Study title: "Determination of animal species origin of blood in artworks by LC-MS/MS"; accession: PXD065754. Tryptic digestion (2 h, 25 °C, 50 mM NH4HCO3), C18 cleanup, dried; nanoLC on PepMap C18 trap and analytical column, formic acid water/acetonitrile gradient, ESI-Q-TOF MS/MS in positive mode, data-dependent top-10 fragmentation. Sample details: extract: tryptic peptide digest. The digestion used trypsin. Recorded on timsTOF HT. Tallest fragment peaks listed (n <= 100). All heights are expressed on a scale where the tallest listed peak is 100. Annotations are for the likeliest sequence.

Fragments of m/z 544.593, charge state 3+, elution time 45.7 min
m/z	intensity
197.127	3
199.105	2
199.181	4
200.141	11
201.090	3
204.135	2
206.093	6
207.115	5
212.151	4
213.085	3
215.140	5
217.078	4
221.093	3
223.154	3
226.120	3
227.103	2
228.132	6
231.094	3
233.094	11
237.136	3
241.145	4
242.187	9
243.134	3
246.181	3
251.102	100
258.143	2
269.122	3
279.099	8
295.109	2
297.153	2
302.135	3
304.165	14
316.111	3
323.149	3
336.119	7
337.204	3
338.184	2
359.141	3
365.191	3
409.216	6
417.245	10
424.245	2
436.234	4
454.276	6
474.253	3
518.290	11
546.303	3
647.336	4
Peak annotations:
- y2 +ER, 304.165
- y3 +L, 417.245
- y4 +T, 518.290
- y5 +E, 647.336
- b3 +IGG, 228.132
- b4 +H, 365.191
- b5 +A, 436.234
- a3, 200.141
- int(AET), 302.135
Candidate: IGGHAEEYGAETLER, probability 0.99
Modifications: none | Formula: C69H106N20O26 | Monoisotopic mass: 1630.7587 Da | Share of listed intensity explained: 21% | Backbone bonds with an ion: 7 of 14 | Observed mass: 1630.757 Da